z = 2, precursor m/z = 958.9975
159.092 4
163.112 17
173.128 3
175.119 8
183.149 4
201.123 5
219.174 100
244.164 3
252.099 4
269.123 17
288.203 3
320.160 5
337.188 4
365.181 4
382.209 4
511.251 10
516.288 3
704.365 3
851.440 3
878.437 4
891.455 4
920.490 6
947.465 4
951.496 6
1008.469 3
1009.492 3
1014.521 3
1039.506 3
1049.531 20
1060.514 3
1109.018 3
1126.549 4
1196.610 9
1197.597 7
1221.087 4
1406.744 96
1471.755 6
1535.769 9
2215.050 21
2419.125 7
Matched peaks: [(175.119, "y1"), (288.203, "y2"), (516.288, "y4"), (920.490, "y7"), (1049.531, "y8"), (1196.610, "y9"), (1406.744, "y11"), (1535.769, "y12"), (269.123, "b2"), (382.209, "b3"), (511.251, "b4"), (252.099, "b2-NH3"), (365.181, "b3-NH3"), (704.365, "b6-NH3"), (851.440, "b7-NH3")]
Peptide: [Delta:H(2)C(2)]-QNLEPLFEQYINNLR 0.85
Monoisotopic mass: 1915.9792 Da
Mass error: +0.6 ppm
Bonds covered: 9 of 14
Precursor neutral mass: 1915.980 Da
Order not fixed by the main ion series: Q1-N2, P5-L6, Q9-I11

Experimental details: Taxonomy: Homo sapiens. Recorded for this sample: material: kidney glomeruli (laser-microdissected, FFPE biopsy); clinical group: primary focal segmental glomerulosclerosis. The protein sample was treated with trypsin for digestion. What were the spectra measured on? Q Exactive.